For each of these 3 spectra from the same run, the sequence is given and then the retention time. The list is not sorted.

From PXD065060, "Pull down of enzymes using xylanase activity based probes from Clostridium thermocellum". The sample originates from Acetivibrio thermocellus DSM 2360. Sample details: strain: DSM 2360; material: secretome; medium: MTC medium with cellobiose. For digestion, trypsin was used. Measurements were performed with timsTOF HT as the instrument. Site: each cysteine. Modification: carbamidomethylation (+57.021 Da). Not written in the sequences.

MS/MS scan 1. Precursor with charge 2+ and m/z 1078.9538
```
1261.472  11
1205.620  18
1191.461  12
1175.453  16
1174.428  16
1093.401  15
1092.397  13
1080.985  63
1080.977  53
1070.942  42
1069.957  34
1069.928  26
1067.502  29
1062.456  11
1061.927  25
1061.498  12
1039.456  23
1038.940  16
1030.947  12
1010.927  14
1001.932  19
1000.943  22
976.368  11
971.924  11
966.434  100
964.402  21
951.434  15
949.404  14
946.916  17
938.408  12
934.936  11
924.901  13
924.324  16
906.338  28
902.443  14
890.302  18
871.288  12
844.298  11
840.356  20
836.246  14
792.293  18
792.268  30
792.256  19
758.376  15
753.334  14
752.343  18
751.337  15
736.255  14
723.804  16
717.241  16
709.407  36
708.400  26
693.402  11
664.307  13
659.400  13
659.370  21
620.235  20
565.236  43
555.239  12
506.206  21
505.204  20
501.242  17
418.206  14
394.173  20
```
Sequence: DNFQDN[+0.9840]GNWVSQSVM[+15.9949]DQR, fairly high; DNFQDNGN[+0.9840]WVSQSVM[+15.9949]DQR, very low
Peak assignments for the first candidate: 418.206 [y(3) +DQR] | 565.236 [y(4) +M[+15.9949]] | 664.307 [y(5) +V] | 751.337 [y(6) +S] | 966.434 [y(8) +SQ] | 964.402 [y(16) 2+] | 505.204 [b(4)] | 620.235 [b(5) +D] | 792.268 [b(7) +N[+0.9840]G] | 906.338 [b(8) +N] | 1092.397 [b(9) +W] | 1191.461 [b(10) +V] | 501.242 [y(4)-CH4SO] | 949.404 [y(8)-NH3] | 717.241 [b(6)-H2O] | 1174.428 [b(10)-NH3] | 1261.472 [b(11)-NH3] | 1069.957 [p-H2O 2+] | 1093.401 [b(9) M+1]
Recorded at 7.1 min

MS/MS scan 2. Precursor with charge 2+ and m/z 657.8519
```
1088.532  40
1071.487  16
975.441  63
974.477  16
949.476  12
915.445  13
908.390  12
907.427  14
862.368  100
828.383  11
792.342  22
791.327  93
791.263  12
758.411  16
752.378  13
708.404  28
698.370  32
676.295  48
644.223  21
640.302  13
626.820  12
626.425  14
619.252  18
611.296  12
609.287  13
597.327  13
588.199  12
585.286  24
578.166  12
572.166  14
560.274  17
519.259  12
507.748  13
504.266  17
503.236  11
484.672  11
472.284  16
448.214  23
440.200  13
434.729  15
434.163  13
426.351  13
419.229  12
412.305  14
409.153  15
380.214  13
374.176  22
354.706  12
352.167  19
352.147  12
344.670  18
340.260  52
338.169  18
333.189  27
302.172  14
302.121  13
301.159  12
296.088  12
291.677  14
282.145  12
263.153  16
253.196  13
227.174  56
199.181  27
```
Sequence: IILLADNNN[+0.9840]GTR, high
Peak assignments: 333.189 [y(3) +GTR] | 448.214 [y(4) +N[+0.9840]] | 676.295 [y(6) +NN] | 791.327 [y(7) +D] | 862.368 [y(8) +A] | 975.441 [y(9) +L] | 1088.532 [y(10) +L] | 227.174 [b(2) +II] | 340.260 [b(3) +L] | 1071.487 [y(10)-NH3] | 199.181 [a(2)]
Recorded at 6.7 min

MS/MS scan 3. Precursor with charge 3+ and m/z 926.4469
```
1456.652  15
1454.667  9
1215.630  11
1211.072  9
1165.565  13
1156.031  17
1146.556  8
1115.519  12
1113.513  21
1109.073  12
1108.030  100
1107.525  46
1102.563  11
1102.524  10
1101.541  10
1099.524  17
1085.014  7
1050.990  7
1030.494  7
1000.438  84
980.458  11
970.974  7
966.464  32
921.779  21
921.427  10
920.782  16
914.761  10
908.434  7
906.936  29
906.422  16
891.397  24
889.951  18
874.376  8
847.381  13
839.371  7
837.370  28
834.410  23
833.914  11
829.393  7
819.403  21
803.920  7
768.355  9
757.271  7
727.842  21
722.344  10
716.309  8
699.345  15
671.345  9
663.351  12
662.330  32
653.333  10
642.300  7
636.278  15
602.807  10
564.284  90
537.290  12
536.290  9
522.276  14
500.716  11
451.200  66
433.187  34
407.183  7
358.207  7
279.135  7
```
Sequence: YTWIPGTFPGYGNPLIYDSNYNPK, high
Peak assignments: 358.207 [y(3) +NPK] | 722.344 [y(6) +SNY] | 837.370 [y(7) +D] | 1000.438 [y(8) +Y] | 500.716 [y(8) 2+] | 1113.513 [y(9) +I] | 662.330 [y(11) 2+ +PL] | 829.393 [y(14) 2+ +YGN] | 906.422 [y(16) 2+ +PG] | 1030.494 [y(18) 2+ +TF] | 1107.525 [y(20) 2+ +PG] | 451.200 [b(3) +YTW] | 564.284 [b(4) +I] | 819.403 [b(7) +PGT] | 966.464 [b(8) +F] | 1454.667 [b(13)] | 653.333 [y(11)-H2O 2+] | 970.974 [y(17)-H2O 2+] | 433.187 [b(3)-H2O] | 1102.524 [b(10)-H2O] | 920.782 [p-NH3 3+] | 1108.030 [y(20) 2+ M+1]
Recorded at 10.6 min